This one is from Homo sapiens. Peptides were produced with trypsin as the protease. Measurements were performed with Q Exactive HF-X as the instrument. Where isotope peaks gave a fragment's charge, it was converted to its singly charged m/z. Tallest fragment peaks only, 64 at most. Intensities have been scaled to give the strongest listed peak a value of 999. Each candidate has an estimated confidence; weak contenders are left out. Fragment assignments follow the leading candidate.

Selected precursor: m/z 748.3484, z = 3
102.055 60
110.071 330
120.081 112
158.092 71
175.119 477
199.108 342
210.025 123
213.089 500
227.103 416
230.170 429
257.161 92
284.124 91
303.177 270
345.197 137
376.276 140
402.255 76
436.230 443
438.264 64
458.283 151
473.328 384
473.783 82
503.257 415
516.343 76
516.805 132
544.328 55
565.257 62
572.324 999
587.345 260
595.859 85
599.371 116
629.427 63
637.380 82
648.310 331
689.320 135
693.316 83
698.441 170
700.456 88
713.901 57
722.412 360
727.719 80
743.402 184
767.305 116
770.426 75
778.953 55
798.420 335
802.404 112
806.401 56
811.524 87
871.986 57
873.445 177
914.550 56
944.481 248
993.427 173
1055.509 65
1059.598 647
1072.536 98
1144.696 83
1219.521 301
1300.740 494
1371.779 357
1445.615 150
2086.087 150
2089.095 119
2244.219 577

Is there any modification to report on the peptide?
Yes, the peptide carries a TMT 6/10/11-plex tag on the N-terminus.

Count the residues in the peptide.
Peptide length = 18 residues.

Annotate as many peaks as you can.
572.324 [b3], 175.119 [y1], 436.230 [y4], 230.170 [tag ion], 798.420 [b5], 648.310 [y6], 1219.521 [y11], 993.427 [y9], 458.283 [b2], 1445.615 [y13], 345.197 [b1], 120.081 [imm. F], 770.426 [a5], 158.092 [y1-NH3], 102.055 [imm. E], 544.328 [a3]

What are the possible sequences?
[TMT6plex]-DLNPEPEPESEEPDGGFR
How sure: 99%

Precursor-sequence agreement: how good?
m/z calculated: 748.3482. Resulting error: +0.2 ppm.